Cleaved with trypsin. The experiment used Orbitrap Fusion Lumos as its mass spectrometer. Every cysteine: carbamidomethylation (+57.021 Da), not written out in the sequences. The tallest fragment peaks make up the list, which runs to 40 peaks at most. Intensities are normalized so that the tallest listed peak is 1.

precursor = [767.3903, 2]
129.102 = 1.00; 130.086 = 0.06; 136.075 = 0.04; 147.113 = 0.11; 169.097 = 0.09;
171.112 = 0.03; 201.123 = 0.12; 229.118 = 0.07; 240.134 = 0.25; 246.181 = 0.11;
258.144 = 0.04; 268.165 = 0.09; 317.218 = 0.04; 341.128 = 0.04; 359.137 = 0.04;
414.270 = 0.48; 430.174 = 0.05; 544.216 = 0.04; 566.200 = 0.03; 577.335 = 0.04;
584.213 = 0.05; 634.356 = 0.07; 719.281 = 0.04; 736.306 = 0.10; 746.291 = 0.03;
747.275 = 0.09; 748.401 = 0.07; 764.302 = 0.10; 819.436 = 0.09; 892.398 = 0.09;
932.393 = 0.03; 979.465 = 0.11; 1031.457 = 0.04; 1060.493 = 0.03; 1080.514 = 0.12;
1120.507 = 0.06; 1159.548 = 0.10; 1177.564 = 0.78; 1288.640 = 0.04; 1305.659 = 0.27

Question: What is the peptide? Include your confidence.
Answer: VEKPTCANGYPAVK - 99%

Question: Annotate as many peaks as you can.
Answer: 129.102 y1-18 | 130.086 y1-17 | 136.075 imm. Y | 147.113 y1 | 169.097 internal PA | 171.112 internal AV | 201.123 a2 | 229.118 b2 | 240.134 internal EK-18 | 246.181 y2 | 258.144 internal EK | 268.165 internal PAV | 317.218 y3 | 341.128 internal PTC-18 | 359.137 internal PTC | 414.270 y4 | 430.174 internal PTCA | 544.216 internal PTCAN | 577.335 y5 | 634.356 y6 | 748.401 y7 | 819.436 y8 | 979.465 y9 | 1080.514 y10 | 1120.507 b10 | 1159.548 y11-18 | 1177.564 y11 | 1288.640 y12-17 | 1305.659 y12